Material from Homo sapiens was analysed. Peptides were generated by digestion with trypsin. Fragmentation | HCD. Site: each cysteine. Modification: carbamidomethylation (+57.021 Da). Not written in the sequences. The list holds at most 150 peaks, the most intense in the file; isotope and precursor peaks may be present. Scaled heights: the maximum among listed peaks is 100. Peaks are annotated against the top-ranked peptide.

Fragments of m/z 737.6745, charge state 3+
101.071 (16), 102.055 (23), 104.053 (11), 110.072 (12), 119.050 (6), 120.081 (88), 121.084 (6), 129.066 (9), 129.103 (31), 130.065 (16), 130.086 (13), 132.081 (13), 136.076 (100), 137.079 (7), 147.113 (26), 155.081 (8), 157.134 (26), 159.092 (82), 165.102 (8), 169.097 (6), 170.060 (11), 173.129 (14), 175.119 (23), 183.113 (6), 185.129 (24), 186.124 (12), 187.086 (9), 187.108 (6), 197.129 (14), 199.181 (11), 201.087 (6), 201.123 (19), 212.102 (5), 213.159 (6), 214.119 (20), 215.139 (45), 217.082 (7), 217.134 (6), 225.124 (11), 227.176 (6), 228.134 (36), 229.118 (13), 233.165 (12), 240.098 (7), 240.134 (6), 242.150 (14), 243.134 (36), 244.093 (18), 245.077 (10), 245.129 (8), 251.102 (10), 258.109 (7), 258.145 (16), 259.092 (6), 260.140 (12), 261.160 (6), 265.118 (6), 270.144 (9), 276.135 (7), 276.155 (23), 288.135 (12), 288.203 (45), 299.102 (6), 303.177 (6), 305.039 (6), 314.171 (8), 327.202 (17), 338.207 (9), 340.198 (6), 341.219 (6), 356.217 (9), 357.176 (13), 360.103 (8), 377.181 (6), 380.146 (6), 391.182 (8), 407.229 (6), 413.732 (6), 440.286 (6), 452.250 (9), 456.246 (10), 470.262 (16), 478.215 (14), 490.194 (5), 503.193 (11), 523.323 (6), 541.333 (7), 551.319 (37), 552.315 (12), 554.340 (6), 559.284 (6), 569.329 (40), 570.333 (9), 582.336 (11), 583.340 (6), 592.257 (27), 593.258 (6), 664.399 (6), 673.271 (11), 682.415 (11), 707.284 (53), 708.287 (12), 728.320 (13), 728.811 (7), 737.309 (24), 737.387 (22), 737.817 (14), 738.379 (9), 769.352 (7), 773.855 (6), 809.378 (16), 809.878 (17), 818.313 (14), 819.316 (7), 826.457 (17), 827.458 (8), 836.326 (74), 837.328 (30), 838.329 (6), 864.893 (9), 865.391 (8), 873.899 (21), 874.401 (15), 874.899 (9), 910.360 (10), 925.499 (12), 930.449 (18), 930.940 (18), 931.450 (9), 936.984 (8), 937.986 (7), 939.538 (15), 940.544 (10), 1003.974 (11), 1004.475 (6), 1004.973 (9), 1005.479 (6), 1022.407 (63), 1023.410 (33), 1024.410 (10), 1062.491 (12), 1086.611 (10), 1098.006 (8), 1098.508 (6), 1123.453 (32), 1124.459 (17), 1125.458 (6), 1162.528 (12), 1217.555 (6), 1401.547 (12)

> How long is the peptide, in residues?
18 residues in total.

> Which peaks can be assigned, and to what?
y1 +K (147.113) | y2 +E (276.155) | y3 +D (391.182) | y4 +S (478.215) | y5 +N (592.257) | y6 +D (707.284) | y7 +E (836.326) | y8 +W (1022.407) | y9 +T (1123.453) | y11 +DY (1401.547) | b2 +EL (243.134) | b3 +L (356.217) | b4 +N (470.262) | b5 +V (569.329) | b6 +I (682.415) | b8 +QD (925.499) | y1-H2O (129.103) | y1-NH3 (130.086) | y2-H2O (258.145) | y7-H2O (818.313) | y8-NH3 2+ (503.193) | b2-H2O (225.124) | b3-H2O (338.207) | b4-H2O (452.250) | b5-H2O (551.319) | b6-H2O (664.399) | a1 (102.055) | a2 (215.139) | a5 (541.333) | internal NV-CO (186.124) | internal LL-CO (199.181) | internal VI (213.159) | internal NV (214.119) | internal ED-CO (217.082) | internal LL (227.176) | internal LN (228.134) | internal IQ (242.150) | internal QD (244.093) | internal ED (245.077) | internal TW-CO (260.140) | internal YT (265.118) | internal TW (288.135) | internal LNV (327.202) | internal LLN (341.219) | internal IQD (357.176) | internal DYT (380.146) | internal LLNV (440.286) | internal VIQD (456.246) | imm(Q) (101.071) | imm(Y) (136.076) | imm(W) (159.092) | imm(Y) iso1 (137.079) | b5 iso1 (570.333) | y5 iso1 (593.258) | y6 iso1 (708.287) | y7-H2O iso1 (819.316) | y7 iso1 (837.328) | y7 iso2 (838.329) | y8 iso1 (1023.410) | y8 iso2 (1024.410) | y9 iso1 (1124.459) | y9 iso2 (1125.458)

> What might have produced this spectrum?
{"ELLNVIQDYTWEDNSDEK": "confident, 99%"}